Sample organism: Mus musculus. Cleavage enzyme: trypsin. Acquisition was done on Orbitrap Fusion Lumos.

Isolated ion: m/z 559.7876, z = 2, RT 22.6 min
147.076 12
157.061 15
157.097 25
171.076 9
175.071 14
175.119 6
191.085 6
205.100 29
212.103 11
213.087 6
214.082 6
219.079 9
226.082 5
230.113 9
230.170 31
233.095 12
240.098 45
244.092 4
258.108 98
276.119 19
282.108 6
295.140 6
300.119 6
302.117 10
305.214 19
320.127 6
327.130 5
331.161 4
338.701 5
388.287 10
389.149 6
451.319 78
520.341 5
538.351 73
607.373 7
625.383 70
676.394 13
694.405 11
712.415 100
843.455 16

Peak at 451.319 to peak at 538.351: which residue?
Observed 87.032, residue mass 87.032, matched to serine (S).

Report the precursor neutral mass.
Using (m/z − 1.00728) × 2, the mass is 1117.561 Da.

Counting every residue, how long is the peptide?
Number of residues: 8.

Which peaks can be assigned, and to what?
147.076 -> a2 | 157.061 -> b2-H2O | 175.071 -> b2 | 191.085 -> int MS-CO | 205.100 -> int TM-CO | 219.079 -> int MS | 233.095 -> int TM | 258.108 -> b3-H2O | 276.119 -> b3 | 302.117 -> int STM-H2O | 305.214 -> whole tag | 320.127 -> int STM | 389.149 -> b4-H2O | 451.319 -> y1 | 520.341 -> y2-H2O | 538.351 -> y2 | 607.373 -> y3-H2O | 625.383 -> y3 | 694.405 -> y4-H2O | 712.415 -> y4 | 843.455 -> y5

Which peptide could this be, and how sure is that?
SSTMSSSK[TMTpro]
Confidence in the match: 99%

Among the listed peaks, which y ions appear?
y1, y2, y3, y4 and y5.

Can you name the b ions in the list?
b2 and b3.

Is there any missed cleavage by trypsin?
Missed cleavages: none.